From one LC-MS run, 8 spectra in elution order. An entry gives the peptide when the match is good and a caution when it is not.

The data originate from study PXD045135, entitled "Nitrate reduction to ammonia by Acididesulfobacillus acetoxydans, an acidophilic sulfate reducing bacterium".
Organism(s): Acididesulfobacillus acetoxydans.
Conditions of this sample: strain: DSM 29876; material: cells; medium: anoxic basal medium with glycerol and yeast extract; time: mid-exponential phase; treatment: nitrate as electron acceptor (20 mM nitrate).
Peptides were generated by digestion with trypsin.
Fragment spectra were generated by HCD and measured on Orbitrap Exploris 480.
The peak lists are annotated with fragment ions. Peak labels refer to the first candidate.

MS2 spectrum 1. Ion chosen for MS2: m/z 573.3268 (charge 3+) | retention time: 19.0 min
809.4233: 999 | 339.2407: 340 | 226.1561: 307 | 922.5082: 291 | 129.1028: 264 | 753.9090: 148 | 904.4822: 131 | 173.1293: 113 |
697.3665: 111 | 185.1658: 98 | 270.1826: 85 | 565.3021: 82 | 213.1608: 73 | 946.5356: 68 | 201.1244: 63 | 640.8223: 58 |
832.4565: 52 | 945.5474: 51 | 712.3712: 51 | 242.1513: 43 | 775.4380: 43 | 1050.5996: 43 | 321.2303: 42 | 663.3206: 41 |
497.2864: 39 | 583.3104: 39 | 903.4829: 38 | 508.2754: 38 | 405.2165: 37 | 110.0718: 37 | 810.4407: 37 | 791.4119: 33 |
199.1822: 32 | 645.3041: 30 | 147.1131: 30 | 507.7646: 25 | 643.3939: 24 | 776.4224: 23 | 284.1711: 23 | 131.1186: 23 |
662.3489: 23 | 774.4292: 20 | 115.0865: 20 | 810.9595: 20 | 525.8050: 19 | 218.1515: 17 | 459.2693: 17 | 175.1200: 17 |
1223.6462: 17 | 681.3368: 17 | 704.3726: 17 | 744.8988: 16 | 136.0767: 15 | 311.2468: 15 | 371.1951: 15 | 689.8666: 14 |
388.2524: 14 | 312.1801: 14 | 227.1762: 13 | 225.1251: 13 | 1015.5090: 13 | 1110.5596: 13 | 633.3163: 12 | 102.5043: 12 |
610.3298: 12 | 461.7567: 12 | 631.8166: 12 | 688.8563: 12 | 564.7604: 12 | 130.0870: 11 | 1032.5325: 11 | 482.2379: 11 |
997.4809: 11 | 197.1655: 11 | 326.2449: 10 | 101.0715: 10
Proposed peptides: unknown

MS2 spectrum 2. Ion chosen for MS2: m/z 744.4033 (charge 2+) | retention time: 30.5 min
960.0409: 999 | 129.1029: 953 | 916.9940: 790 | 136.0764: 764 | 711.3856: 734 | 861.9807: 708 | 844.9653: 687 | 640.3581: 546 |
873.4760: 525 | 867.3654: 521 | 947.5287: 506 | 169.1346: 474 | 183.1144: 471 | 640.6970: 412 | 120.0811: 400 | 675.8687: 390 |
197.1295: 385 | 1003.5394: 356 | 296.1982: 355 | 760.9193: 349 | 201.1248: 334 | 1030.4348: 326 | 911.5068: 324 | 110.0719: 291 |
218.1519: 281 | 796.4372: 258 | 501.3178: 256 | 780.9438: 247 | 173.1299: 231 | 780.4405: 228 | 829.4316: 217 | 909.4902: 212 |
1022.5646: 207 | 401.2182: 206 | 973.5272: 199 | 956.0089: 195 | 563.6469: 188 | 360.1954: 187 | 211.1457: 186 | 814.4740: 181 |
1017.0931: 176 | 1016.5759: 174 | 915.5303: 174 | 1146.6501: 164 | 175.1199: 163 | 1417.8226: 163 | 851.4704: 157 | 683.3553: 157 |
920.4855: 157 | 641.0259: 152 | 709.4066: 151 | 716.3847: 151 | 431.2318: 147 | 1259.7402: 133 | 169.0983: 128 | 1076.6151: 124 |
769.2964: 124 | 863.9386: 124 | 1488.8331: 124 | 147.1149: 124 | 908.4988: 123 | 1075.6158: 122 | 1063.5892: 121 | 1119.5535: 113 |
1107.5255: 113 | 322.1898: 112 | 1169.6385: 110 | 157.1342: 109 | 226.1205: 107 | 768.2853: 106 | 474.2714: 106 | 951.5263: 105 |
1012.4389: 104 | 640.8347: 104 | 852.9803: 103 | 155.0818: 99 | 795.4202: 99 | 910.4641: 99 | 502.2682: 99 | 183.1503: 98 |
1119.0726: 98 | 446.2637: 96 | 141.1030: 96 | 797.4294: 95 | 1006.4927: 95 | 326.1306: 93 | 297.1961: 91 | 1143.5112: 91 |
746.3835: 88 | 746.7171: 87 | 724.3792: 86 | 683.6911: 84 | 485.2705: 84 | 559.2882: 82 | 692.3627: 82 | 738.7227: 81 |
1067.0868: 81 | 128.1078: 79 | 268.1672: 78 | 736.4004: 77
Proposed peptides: none found
Some peaks fit a peptide that may have been co-isolated: VTLPVYAAGTLAKPFKELDAK (3+, m/z 744.76): 201.12: b2; 218.15: y2; 446.26: y4; 1075.62: y9; 1146.65: y10; 1259.74: y11; 1488.83: y14

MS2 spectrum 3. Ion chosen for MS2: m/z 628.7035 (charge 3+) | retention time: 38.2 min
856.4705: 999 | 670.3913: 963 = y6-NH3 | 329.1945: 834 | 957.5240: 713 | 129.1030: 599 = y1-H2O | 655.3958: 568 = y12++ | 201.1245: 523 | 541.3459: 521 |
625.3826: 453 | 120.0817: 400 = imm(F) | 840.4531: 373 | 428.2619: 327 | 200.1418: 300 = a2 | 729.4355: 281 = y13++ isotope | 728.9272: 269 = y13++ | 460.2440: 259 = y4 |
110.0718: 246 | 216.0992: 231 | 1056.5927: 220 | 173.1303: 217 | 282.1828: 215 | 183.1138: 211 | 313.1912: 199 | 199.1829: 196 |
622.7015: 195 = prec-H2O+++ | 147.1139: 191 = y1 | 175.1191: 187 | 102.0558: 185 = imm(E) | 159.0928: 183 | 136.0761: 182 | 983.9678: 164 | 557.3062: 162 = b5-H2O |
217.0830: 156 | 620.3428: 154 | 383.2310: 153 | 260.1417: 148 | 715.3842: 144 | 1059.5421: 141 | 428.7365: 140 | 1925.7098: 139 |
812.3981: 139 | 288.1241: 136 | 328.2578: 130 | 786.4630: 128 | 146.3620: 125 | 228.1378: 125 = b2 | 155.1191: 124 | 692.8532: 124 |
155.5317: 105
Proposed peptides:
  QVSIFPLEALVKVPSEK - 0.90
Error: +6.3 ppm; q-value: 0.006; Protein match: MOSC domain (DEACI_2397, A0A8S0W8C3); Position in protein: 43-59
Apparently also in the isolation window: LSVTWELVPGR (2+, m/z 628.86): 175.12: y1; 201.12: b2; 329.19: y3; 428.26: y4; 541.35: y5; 856.47: y7; 957.52: y8; 1056.59: y9

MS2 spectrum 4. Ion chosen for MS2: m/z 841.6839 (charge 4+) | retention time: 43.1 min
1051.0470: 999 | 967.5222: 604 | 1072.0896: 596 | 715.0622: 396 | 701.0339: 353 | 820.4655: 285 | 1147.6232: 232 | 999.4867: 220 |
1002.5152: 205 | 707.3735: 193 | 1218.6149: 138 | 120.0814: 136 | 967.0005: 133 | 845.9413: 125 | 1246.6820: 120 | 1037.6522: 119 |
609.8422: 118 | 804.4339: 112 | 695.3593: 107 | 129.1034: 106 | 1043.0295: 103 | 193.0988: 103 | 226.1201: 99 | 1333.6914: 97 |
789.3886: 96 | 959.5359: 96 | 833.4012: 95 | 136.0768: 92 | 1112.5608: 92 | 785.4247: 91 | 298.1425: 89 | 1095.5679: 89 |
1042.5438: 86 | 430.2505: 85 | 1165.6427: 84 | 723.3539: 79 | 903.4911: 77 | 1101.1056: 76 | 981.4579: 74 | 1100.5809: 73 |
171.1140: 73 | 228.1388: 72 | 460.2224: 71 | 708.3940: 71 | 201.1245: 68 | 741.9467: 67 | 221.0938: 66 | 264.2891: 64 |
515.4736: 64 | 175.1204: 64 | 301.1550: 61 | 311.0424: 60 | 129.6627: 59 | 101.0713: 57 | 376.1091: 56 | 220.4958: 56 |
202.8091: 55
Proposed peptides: no reliable match

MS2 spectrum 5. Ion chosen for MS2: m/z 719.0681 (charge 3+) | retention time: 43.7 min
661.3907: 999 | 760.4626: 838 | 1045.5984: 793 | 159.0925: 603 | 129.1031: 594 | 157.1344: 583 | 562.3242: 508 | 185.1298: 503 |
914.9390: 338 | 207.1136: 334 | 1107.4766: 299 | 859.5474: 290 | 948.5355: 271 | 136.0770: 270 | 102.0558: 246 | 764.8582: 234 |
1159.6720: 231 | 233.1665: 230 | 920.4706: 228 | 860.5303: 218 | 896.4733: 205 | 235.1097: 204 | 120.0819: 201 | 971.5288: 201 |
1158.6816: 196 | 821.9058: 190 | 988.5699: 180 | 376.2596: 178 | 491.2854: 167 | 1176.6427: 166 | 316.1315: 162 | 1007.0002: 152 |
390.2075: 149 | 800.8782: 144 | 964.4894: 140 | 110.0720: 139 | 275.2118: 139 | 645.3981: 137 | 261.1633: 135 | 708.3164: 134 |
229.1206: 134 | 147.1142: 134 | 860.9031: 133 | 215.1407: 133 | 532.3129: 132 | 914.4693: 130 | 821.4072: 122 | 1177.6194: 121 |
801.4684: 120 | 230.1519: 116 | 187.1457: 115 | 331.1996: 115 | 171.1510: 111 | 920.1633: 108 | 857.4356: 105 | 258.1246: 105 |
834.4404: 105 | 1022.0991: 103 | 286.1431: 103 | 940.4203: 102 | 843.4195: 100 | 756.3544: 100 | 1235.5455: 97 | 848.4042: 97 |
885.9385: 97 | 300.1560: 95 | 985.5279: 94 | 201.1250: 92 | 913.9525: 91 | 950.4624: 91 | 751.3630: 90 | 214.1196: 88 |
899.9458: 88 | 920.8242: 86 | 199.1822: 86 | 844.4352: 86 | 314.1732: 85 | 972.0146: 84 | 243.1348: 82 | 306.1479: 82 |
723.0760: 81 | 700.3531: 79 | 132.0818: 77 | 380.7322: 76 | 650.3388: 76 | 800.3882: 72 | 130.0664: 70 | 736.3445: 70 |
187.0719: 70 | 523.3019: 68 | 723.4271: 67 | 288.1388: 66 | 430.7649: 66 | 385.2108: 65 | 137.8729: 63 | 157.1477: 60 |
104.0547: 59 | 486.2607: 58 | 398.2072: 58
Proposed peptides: unidentified

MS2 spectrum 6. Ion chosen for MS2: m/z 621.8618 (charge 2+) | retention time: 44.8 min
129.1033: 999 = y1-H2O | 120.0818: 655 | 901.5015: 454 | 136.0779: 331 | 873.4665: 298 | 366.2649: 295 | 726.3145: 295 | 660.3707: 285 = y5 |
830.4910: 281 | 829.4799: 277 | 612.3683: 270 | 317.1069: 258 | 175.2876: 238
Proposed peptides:
  K(+42.01)VGGAKIRDEK - 0.40
  KVGGAK(+42.01)IRDEK - 0.10

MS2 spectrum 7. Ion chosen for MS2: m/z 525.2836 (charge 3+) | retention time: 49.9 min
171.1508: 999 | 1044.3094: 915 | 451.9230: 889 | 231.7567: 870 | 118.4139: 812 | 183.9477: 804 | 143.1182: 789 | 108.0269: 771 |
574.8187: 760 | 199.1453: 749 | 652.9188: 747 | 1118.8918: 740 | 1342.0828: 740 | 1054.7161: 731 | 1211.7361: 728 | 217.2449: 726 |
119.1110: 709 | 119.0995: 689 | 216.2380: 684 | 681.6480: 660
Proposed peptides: no peptide assigned

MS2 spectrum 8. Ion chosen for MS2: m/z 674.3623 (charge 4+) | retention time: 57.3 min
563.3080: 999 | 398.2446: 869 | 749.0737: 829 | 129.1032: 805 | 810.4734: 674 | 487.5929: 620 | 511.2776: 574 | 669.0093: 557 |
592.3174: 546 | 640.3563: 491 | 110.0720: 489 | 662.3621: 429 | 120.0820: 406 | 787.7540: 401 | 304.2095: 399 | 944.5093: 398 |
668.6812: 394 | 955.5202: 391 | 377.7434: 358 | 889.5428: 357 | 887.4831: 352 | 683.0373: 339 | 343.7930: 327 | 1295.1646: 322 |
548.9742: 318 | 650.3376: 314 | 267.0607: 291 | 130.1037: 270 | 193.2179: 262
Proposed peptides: unknown